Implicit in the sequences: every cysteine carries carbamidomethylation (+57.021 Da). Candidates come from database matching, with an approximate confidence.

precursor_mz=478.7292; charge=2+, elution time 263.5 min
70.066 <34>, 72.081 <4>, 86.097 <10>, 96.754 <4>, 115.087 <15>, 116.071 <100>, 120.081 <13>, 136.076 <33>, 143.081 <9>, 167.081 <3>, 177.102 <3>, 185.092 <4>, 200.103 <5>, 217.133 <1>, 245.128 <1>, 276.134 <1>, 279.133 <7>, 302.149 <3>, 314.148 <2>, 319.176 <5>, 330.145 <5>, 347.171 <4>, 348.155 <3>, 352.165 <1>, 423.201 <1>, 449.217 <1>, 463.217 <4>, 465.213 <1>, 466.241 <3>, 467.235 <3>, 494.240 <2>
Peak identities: {"y1 +P": 116.071, "y2 +Y": 279.133, "y4 +PS": 463.217, "b2 +AA": 143.081, "b3 +G": 200.103, "b4 +F": 347.171, "b5 +F": 494.240, "y3-18": 348.155, "a2": 115.087, "a4": 319.176, "a5": 466.241, "internal PS-18": 167.081, "internal PS": 185.092, "internal FP-28": 217.133, "internal FP": 245.128, "internal AGF": 276.134, "internal GFF": 352.165, "internal AGFF": 423.201, "internal GFFP": 449.217, "imm P": 70.066, "imm F": 120.081, "imm Y": 136.076}
Potential peptides: {"AAGFFPSYP": "secure, 99%"}
Formula: C48H61N9O12
Monoisotopic mass: 955.4440 Da
Precursor error: -0.1 ppm
Neutral mass: 955.444 Da

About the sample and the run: The specimen is from Trichoplax sp. H2. Recorded for this sample: material: whole animals. Protein digestion was performed with trypsin. Spectra from Q Exactive, fragmentation method HCD.